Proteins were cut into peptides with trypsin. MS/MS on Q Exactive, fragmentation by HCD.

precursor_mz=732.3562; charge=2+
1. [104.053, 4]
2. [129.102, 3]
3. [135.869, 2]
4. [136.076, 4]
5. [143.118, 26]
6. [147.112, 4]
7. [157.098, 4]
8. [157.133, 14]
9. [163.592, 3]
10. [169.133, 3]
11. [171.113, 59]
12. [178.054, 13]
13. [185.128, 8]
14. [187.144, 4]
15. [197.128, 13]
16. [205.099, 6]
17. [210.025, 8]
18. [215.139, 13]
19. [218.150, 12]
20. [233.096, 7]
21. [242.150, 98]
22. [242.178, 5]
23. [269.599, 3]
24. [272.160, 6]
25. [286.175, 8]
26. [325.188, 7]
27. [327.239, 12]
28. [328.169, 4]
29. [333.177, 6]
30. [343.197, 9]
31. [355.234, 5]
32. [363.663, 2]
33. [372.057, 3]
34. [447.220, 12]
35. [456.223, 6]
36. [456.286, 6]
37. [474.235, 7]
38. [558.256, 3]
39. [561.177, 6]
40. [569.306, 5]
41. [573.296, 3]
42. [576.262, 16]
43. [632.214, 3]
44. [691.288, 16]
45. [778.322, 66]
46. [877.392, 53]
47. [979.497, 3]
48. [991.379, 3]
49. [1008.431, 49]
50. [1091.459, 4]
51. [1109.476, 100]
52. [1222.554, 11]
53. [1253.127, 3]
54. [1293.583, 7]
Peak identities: 147.112 = y1 +K, 218.150 = y2 +A, 333.177 = y3 +D, 447.220 = y4 +N, 576.262 = y5 +E, 691.288 = y6 +D, 778.322 = y7 +S, 877.392 = y8 +V, 1008.431 = y9 +M, 1109.476 = y10 +T, 1222.554 = y11 +I, 171.113 = b2 +GL, 242.150 = b3 +A, 355.234 = b4 +I, 456.286 = b5 +T, 129.102 = y1-H2O, 558.256 = y5-H2O, 1091.459 = y10-H2O, 569.306 = b6-H2O, 143.118 = a2, 327.239 = a4, 157.133 = LA-CO internal, 185.128 = LA internal, 187.144 = IT-CO internal, 197.128 = IT-H2O internal, 205.099 = TM-CO internal, 215.139 = IT internal, 233.096 = TM internal, 286.175 = AIT internal, 104.053 = imm. M
First choice: GLAITMVSDENDAK (confident, 99%)
Calculated mass: 1462.6974 Da
Mass error: +0.3 ppm
Intensity explained: 85%
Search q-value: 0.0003
Observed mass: 1462.698 Da
Order not shown by the fragments: G1-L2